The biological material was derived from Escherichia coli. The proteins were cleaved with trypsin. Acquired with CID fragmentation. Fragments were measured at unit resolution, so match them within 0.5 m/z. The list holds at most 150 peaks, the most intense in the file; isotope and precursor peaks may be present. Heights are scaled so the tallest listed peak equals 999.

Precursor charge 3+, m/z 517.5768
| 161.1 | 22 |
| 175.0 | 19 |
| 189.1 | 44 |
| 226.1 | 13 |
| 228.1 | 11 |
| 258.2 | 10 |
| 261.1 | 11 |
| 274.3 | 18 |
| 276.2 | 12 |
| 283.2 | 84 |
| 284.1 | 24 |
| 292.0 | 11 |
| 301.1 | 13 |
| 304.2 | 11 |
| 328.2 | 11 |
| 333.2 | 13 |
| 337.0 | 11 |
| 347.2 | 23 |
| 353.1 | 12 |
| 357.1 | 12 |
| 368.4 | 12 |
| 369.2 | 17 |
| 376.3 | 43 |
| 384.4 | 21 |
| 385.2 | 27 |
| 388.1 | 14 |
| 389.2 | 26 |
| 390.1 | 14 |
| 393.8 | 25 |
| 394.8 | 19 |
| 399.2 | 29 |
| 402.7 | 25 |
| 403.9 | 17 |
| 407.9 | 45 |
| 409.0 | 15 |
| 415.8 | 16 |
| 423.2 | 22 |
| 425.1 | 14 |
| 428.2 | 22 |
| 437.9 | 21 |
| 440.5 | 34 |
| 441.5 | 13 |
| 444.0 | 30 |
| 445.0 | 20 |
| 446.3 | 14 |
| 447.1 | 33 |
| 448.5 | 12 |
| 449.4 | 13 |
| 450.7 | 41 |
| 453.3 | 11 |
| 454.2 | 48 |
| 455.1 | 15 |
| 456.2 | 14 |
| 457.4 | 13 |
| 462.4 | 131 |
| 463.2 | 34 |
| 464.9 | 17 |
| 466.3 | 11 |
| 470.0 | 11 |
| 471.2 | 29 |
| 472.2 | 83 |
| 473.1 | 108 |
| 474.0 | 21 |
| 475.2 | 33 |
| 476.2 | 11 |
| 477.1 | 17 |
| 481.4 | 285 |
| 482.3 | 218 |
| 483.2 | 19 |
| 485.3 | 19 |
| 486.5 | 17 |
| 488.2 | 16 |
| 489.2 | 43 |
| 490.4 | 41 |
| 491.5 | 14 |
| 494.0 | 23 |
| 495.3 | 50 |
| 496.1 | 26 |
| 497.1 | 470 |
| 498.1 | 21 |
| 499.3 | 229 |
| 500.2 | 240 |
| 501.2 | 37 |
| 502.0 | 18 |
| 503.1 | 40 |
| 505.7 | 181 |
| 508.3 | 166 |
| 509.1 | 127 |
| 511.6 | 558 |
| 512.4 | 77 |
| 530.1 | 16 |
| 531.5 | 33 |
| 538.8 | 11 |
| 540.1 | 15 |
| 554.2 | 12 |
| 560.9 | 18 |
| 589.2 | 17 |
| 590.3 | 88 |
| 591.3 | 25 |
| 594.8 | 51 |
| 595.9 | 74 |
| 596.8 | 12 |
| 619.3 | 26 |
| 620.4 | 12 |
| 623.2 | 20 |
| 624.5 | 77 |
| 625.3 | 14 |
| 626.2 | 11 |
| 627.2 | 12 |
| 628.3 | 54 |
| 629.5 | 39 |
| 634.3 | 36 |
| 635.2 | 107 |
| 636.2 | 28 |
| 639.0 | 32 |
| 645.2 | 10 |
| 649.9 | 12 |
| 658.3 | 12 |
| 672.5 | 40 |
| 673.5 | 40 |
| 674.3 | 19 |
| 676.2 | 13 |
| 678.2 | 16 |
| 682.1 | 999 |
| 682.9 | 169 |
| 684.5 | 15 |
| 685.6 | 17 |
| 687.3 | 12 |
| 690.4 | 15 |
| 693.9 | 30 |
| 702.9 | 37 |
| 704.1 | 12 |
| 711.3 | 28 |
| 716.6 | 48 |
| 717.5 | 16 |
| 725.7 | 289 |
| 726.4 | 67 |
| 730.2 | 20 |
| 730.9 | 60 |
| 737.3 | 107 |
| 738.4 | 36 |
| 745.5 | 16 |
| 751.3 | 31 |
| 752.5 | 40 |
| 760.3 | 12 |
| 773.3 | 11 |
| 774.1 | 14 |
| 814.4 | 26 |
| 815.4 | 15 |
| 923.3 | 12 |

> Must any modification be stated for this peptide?
Yes, the peptide bears oxidation on M8.

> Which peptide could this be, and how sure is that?
TSDKPVWM[Oxidation]DQAEK (99%)

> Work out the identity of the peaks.
y3 (347.2), y4 (475.2), y5 (590.3), y6 (737.3), y7++ (462.4), y11++ (682.1), y12++ (725.7), b2 (189.1), b6 (628.3), b7 (814.4), b8++ (481.4), b8-H2O++ (472.2), a2 (161.1), y4 M+1 (476.2), y5 M+1 (591.3), y6 M+1 (738.4), b7 M+1 (815.4)

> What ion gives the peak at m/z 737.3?
m/z 737.3 is identified as y6, representing the last 6 residues (MDQAEK), charge 1+.

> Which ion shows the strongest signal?
The signal at m/z 682.1 corresponds to y11++, namely the last 11 residues (DKPVWMDQAEK), charge 2+.

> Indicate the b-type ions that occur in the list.
b2, b6, b7 and b8.